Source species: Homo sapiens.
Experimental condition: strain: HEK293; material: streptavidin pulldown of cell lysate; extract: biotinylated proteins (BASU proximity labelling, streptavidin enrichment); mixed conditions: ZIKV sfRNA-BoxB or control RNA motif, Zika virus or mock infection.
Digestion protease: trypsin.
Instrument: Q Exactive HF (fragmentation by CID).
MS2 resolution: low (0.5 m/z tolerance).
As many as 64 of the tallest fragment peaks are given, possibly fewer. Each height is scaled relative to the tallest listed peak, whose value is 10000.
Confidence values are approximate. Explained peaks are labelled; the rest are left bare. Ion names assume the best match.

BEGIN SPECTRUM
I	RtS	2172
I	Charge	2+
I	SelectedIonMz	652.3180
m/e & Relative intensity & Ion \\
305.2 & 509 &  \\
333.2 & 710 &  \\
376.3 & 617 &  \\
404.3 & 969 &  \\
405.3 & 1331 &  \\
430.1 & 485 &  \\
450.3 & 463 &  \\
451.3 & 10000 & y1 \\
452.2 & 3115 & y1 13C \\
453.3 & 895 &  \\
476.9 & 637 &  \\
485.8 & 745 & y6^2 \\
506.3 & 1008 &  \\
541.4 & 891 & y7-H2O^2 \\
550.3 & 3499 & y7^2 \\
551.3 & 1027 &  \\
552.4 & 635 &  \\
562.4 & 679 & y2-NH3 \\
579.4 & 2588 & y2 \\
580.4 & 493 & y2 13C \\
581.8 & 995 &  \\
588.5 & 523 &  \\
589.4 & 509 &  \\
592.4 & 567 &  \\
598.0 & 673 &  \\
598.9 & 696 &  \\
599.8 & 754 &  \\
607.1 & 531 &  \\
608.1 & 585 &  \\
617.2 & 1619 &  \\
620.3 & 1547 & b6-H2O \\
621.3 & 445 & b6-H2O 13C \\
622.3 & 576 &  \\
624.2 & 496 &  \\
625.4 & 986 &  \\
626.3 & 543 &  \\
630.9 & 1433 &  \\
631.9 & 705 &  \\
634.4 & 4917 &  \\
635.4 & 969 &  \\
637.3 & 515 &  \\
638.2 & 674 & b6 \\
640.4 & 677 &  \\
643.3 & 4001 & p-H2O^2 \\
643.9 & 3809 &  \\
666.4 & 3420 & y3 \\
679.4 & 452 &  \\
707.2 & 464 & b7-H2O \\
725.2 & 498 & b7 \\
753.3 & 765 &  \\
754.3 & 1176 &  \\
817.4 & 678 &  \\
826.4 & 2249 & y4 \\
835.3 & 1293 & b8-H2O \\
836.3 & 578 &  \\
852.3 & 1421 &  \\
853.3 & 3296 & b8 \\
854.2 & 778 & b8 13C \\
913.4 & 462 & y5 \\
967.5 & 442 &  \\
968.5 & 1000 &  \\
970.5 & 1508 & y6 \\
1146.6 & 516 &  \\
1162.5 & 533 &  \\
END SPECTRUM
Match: GFEGSC(+57.02)SQK(+304.21)
Certainty: 99%
PTMs: carbamidomethylation on C6 and a TMTpro tag on K9
Molecular formula: C48[13C]7H87N13[15N]2O19S
Monoisotopic mass: 1302.6199 Da
Precursor mass error: +1.2 ppm
Bond coverage: 7 of 8